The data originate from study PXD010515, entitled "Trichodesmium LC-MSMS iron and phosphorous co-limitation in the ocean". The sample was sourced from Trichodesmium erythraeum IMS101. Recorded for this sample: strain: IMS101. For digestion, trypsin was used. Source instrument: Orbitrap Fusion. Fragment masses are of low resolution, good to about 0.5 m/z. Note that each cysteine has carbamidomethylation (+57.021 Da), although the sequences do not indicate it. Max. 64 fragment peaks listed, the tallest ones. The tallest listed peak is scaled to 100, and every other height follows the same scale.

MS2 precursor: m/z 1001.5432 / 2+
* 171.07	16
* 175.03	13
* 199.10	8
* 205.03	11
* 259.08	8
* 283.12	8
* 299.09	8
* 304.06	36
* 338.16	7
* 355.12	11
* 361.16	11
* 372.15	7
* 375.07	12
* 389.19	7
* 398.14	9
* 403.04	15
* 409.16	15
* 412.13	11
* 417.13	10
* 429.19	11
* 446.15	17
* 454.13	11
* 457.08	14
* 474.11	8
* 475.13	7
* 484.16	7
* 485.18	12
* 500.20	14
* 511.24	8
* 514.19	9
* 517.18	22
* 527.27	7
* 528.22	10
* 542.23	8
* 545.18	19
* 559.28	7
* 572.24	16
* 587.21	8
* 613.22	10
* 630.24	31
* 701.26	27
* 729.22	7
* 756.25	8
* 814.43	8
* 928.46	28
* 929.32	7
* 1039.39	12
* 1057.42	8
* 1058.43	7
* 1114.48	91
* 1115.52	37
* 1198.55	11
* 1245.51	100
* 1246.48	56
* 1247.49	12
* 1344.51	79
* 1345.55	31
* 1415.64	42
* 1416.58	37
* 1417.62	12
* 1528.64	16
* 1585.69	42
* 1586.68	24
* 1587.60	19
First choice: FGVIGLAVMGENLALNVER (prob. 99%)
Mods: none
Precursor mass error: +0.1 ppm
Matched intensity: 72%
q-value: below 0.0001
Source protein: 6-phosphogluconate dehydrogenase, decarboxylating (Tery_1834, Q114I4)
Protein positions: 6-24
Taxon: Trichodesmium erythraeum
Precursor neutral mass: 2001.072 Da
Order not fixed by the main ion series: F1-G2, V3-I4, V17-E18
Annotation: 1245.51 [y11], 1114.48 [y10], 1344.51 [y12], 1246.48 [y11 iso1], 1415.64 [y13], 1585.69 [y15], 1115.52 [y10 iso1], 1416.58 [y13 iso1], 304.06 [y2 or b3], 1345.55 [y12 iso1], 630.24 [y5], 928.46 [y8], 701.26 [y6], 1586.68 [y15 iso1], 517.18 [y4], 446.15 [a5], 1528.64 [y14], 403.04 [y3], 500.20 [y4-NH3], 175.03 [y1], 1039.39 [y9-H2O], 205.03 [b2], 417.13 [b4], 613.22 [y5-NH3], 587.21 [b6], 814.43 [y7], 474.11 [b5], 1057.42 [y9], 729.22 [a8], 389.19 [a4], 559.28 [a6], 929.32 [y8 iso1]